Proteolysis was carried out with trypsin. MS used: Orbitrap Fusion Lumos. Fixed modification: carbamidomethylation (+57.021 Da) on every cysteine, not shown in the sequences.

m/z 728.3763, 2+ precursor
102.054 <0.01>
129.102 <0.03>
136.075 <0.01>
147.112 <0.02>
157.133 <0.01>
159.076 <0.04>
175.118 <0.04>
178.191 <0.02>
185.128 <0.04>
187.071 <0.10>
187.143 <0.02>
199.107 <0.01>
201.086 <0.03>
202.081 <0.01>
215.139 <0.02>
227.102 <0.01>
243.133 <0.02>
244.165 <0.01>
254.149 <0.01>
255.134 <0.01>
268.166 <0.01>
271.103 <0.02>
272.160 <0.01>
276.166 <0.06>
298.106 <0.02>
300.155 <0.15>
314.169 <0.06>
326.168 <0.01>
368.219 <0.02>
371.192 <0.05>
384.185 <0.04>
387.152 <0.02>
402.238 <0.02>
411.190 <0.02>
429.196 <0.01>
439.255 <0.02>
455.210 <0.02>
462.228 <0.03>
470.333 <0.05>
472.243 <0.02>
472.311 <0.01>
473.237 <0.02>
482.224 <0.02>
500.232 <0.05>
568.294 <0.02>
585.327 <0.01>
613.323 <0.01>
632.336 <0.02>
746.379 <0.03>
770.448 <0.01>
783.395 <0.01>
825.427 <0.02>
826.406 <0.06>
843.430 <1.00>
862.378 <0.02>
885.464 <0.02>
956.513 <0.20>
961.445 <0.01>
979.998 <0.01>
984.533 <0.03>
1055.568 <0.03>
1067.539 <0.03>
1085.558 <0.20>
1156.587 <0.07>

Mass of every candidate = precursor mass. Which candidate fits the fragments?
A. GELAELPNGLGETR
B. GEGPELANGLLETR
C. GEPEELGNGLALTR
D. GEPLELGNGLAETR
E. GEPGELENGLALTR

A fits best.

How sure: 0.99
Peak labels: y8 = 843.430, y9 = 956.513, y10 = 1085.558, b3 = 300.155, b2 = 187.071, y11 = 1156.587, y8-NH3 = 826.406, ELA internal = 314.169, y2 = 276.166, b5 = 500.232, b4 = 371.192, LA internal = 185.128, a2 = 159.076, y1 = 175.118, y4 = 462.228, y10-H2O = 1067.539, AE internal = 201.086, y7 = 746.379, EL internal = 243.133, y6 = 632.336, b5-H2O = 482.224, y8-H2O = 825.427, EL-CO internal = 215.139, a5 = 472.243, a3 = 272.160, a6 = 585.327, imm E = 102.054, b6 = 613.323, LA-CO internal = 157.133